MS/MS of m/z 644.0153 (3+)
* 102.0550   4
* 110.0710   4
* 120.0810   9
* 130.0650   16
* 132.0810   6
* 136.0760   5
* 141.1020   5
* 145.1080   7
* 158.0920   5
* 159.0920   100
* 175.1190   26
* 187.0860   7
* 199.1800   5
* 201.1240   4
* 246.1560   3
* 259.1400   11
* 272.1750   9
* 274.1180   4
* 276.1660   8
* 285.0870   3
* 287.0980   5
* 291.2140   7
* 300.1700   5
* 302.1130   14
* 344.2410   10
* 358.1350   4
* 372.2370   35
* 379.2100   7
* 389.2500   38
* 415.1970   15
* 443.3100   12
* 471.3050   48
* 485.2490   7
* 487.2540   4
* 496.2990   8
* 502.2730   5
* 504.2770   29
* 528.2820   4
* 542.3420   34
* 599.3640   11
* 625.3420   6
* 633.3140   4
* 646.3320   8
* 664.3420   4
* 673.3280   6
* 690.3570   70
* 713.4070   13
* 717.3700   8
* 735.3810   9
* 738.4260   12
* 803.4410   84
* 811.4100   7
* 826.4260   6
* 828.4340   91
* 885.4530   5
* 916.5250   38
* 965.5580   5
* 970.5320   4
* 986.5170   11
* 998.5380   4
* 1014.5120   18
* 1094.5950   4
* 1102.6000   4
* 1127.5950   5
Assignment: (itraq4)-VGAVAGNDWIIWDITR
Confidence: 0.99
Molecular formula: C86[13C]3H136N23[15N]O24
Monoisotopic mass: 1929.0230 Da
Precursor mass error: +0.5 ppm
Intensity explained: 81%
Observed mass: 1929.024 Da
Ion assignments:
145.1080	intact tag
158.0920	y1-17
159.0920	imm(W)
175.1190	y1
259.1400	y2-17
272.1750	int(WI-28)
274.1180	int(DW-28)
276.1660	y2
287.0980	int(GND)
300.1700	int(WI)
302.1130	int(DW)
344.2410	a3
358.1350	int(AGND)
372.2370	b3
389.2500	y3
415.1970	int(DWI)
443.3100	a4
471.3050	b4
487.2540	y4-17
504.2770	y4
528.2820	int(DWII)
542.3420	b5
599.3640	b6
673.3280	y5-17
690.3570	y5
713.4070	b7
803.4410	y6
811.4100	b8-17
828.4340	b8
916.5250	y7
986.5170	a9
1014.5120	b9
1102.6000	y8
1127.5950	b10

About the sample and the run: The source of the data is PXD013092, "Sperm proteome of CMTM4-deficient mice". Sample organism: Mus musculus. Recorded for this sample: material: sperm; itraq mix: Cmtm4 knockout and wild type. Enzyme used for proteolysis: trypsin. These spectra were measured on Q Exactive.